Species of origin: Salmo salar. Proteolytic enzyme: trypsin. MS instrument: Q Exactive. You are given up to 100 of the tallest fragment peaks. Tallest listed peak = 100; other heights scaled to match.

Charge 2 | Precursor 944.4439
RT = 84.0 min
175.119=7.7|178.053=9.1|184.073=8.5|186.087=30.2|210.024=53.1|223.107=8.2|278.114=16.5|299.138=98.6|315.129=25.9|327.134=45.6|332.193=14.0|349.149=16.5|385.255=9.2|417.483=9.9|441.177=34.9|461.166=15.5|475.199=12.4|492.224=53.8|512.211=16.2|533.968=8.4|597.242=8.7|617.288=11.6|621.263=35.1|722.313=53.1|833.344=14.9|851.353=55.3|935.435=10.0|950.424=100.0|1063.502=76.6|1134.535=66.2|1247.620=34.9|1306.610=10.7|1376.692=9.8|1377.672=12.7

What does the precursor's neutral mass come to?
In daltons, 1886.873, from (m/z − 1.00728) × 2.

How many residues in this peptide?
16 residues long.

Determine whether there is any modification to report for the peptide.
Yes, as follows: carbamidomethylation on C13.

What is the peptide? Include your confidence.
YYNAELAIVETEC[+57.0215]NAK
Confidence: confident

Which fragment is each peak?
y3	332.193
y4	492.224
y5	621.263
y6	722.313
y7	851.353
y8	950.424
y9	1063.502
y10	1134.535
y11	1247.620
y12	1376.692
b2	327.134
b3	441.177
b4	512.211
y4-NH3	475.199
y7-H2O	833.344
a2	299.138
precursor-H2O++	935.435
int NA	186.087
int YN	278.114
int NAE	315.129
int YNA	349.149

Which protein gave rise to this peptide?
Alpha-2-HS-glycoprotein 1 (ahsg1, A0A1S3KKE9), residues 203 to 218.

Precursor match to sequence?
The m/z should be 944.4433 in theory, so the error is +0.6 ppm.

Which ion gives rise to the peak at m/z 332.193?
At m/z 332.193: y3, corresponding to the last 3 residues (NAK), charge 1+.